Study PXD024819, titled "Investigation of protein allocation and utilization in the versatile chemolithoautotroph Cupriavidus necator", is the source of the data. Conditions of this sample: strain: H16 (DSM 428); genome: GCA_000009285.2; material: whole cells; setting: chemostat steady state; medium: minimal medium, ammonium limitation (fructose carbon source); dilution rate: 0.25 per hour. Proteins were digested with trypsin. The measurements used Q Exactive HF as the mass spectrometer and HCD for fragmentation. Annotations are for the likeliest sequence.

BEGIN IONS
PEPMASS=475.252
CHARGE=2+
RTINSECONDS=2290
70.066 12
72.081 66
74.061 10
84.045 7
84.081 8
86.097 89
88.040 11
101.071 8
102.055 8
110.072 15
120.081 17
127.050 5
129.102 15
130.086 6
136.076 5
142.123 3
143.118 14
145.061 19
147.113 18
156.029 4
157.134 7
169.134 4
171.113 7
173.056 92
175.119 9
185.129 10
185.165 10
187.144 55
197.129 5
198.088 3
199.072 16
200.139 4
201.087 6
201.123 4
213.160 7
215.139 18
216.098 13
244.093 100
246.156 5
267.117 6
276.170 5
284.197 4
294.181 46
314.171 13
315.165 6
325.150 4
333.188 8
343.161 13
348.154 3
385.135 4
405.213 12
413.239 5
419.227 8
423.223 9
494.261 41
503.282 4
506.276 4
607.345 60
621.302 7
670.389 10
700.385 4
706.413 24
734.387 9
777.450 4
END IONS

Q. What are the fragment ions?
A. 72.081 imm V, 84.045 imm E-H2O, 84.081 imm K-NH3, 86.097 imm L/I, 88.040 a1, 102.055 imm E, 120.081 imm F, 129.102 y1-H2O, 130.086 y1-NH3, 143.118 internal-AV-CO, 145.061 a2, 147.113 y1, 157.134 internal-IA-CO, 171.113 internal-AV, 173.056 b2, 185.129 internal-IA, 185.165 internal-VI-CO, 201.087 internal-AE, 213.160 internal-VI, 216.098 a3, 244.093 b3, 276.170 y2-H2O, 284.197 internal-AVI, 294.181 y2, 314.171 internal-IAE, 315.165 a4, 325.150 b4-H2O, 343.161 b4, 348.154 internal-AEF, 405.213 y3-H2O, 413.239 internal-VIAE, 423.223 y3, 494.261 y4, 607.345 y5, 706.413 y6, 777.450 y7

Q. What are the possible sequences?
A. {"DGAVIAEFK": 0.99}

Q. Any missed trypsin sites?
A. No site was missed.

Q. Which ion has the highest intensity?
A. m/z 244.093 represents b3, namely the first 3 residues (DGA), charge 1+.